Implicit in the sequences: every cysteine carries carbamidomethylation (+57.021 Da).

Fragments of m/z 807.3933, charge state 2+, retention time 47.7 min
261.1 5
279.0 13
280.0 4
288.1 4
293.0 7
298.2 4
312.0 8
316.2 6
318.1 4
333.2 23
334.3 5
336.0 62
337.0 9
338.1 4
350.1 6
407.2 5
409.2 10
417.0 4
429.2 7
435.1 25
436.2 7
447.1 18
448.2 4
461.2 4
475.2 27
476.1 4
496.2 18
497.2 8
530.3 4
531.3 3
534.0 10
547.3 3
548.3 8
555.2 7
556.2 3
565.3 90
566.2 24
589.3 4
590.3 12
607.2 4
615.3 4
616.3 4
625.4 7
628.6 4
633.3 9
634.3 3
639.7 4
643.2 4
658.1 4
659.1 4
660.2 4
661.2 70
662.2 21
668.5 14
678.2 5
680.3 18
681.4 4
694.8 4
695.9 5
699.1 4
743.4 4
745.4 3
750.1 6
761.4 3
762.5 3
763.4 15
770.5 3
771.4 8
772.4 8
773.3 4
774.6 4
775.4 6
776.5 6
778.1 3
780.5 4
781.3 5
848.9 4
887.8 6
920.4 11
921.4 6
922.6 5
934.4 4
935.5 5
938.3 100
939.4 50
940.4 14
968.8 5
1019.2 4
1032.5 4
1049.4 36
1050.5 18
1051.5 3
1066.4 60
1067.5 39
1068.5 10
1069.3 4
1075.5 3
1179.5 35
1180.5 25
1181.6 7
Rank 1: S[Formyl]YGVLKEEDGVAYR [toss-up, 50%]; or [Formyl]-SYGVLKEEDGVAYR [long shot, 35%]
These differ only in where the modification sits.
Measured neutral mass: 1612.772 Da
Explained peaks for the leading candidate: 261.1 [b2-H2O]; 279.0 [b2]; 318.1 [b3-H2O]; 336.0 [b3]; 338.1 [y2]; 407.2 [a4]; 409.2 [y3]; 417.0 [b4-H2O]; 435.1 [b4]; 436.2 [b4+i]; 530.3 [b5-H2O]; 534.0 [y9^2]; 565.3 [y5]; 566.2 [y5+i]; 590.3 [y10^2]; 668.5 [y12^2]; 680.3 [y6]; 681.4 [y6+i]; 920.4 [y8-H2O]; 934.4 [b8]; 938.3 [y8]; 939.4 [y8+i]; 1049.4 [b9]; 1050.5 [b9+i]; 1066.4 [y9]; 1067.5 [y9+i]; 1179.5 [y10]; 1180.5 [y10+i]

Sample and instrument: This one is from Trypanosoma cruzi Dm28c. Sample conditions: strain: Dm28c; genotype: wild type. Enzymatic digestion was performed using trypsin. Tandem mass spectra were obtained on LTQ Orbitrap XL ETD. Fragments were measured at unit resolution, so match them within 0.5 m/z.